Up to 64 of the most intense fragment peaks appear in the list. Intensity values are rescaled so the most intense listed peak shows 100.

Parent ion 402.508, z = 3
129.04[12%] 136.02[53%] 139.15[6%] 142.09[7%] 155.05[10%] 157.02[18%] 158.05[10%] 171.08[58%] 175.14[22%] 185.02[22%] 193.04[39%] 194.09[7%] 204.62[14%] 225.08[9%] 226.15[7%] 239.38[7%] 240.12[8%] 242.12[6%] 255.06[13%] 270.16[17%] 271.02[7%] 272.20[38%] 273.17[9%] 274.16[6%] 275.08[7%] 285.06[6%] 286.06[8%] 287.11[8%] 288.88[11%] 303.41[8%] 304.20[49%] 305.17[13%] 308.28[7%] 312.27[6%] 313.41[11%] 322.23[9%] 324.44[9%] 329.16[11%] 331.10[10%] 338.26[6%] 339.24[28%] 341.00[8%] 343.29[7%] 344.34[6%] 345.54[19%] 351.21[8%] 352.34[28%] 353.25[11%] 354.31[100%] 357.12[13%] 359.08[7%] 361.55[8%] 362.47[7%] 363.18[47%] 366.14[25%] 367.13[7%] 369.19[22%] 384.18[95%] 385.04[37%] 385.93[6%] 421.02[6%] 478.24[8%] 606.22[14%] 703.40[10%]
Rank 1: GYPSPGAHS[+79.9663]PR
Assignment confidence: probable, 90%
Other possibilities: GYPS[+79.9663]PGAHSPR (unlikely, 10%)
The doubt is over which residue is modified.
Molecular formula: C49H73N16O18P
Matched intensity: 34%
Cleavages seen: 5 of 10
Protein match: Tensin-2 (Tns2, Q8CGB6)
Position in protein: 817-827
Precursor neutral mass: 1204.502 Da
Labelled peaks (top candidate):
* 175.14 = y1
* 272.20 = y2
* 288.88 = y4^2
* 324.44 = y5^2
* 384.18 = b8^2
* 157.02 = y1-18
* 255.06 = y2-17
* 171.08 = y3-98^2
* 478.24 = y4-98
* 275.08 = y5-98^2
* 703.40 = y7-98
* 193.04 = a2
* 136.02 = immonium Y

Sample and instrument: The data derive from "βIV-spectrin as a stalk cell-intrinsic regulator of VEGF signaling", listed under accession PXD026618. Material from Mus musculus was analysed. Sample conditions: material: endothelial cells; extract: phosphopeptide enrichment, Fe-NTA. Measured on Orbitrap Fusion Lumos. Fragment masses are of low resolution, good to about 0.5 m/z.